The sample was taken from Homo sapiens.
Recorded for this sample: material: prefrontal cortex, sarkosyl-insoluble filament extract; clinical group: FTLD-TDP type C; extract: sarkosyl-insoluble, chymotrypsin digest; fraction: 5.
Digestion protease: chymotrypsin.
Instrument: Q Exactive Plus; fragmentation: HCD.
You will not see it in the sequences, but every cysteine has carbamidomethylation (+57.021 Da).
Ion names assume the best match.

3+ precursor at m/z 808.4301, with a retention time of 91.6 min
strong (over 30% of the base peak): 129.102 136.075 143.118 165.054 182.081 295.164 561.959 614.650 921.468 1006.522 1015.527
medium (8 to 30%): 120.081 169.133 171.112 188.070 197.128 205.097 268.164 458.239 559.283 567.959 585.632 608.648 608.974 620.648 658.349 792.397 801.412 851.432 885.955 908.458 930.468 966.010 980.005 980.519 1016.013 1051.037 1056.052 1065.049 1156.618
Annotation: y1 +Y at 182.08; y2 +I at 295.16; b2 +GL at 171.11; b3 +P at 268.16; b20²⁺ at 1015.53; b20-H2O²⁺ at 1006.52; b21-H2O²⁺ at 1056.05; a2 at 143.12; int PV-CO at 169.13; int PV at 197.13; int PVFN at 458.24; int PVFNT at 559.28; int PVFNTV at 658.35; imm F at 120.08; imm Y at 136.08
Ranked matches:
1. GLPVFNTVKEAKEQTGATASVIY	0.90
PTMs: none
Monoisotopic mass: 2422.2744 Da
Precursor mass error: -2.4 ppm
Bond coverage: 5 of 22
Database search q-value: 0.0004
From protein: Succinate--CoA ligase [ADP/GDP-forming] subunit alpha, mitochondrial (SUCLG1, P53597)
Taxon: Homo sapiens
Neutral mass: 2422.268 Da
Order not fixed by the main ion series: G1-L2, V4-S20